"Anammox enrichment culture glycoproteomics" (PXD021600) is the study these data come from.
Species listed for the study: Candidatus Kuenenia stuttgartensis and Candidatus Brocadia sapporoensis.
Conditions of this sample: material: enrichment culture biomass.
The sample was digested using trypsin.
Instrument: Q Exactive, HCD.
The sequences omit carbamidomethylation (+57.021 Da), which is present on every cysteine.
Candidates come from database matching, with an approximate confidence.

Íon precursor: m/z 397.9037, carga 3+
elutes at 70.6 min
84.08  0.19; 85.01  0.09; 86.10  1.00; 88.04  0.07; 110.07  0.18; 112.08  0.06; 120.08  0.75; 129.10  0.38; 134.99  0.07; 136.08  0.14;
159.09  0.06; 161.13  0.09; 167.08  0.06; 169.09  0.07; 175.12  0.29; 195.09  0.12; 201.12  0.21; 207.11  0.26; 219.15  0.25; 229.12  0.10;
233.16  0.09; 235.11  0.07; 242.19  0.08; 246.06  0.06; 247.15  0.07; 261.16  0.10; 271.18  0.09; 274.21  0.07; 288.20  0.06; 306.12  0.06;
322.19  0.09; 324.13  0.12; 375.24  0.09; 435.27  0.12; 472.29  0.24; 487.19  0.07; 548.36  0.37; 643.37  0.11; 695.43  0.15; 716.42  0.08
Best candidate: SFLKMLPSIR
Assignment confidence: near certain, 99%
Mods: none
Theoretical neutral mass: 1190.6846 Da
Mass error: +4.0 ppm
Intensity explained: 54%
Bond coverage: 6 of 9
Protein: Hydroxylamine oxidoreductase (hao, Q1PX48)
Location: 84-93
Precursor neutral mass: 1190.689 Da
Order not fixed by the main ion series: S1-F2, L3-K4, M5-L6
Labelled peaks:
mz,ion
175.12,y1
288.20,y2
375.24,y3
472.29,y4
716.42,y6
235.11,b2
271.18,y2-NH3
207.11,a2
201.12,internal SI
233.16,internal FL-CO
242.19,internal LK
261.16,internal FL
84.08,imm. K-NH3
86.10,imm. L/I
120.08,imm. F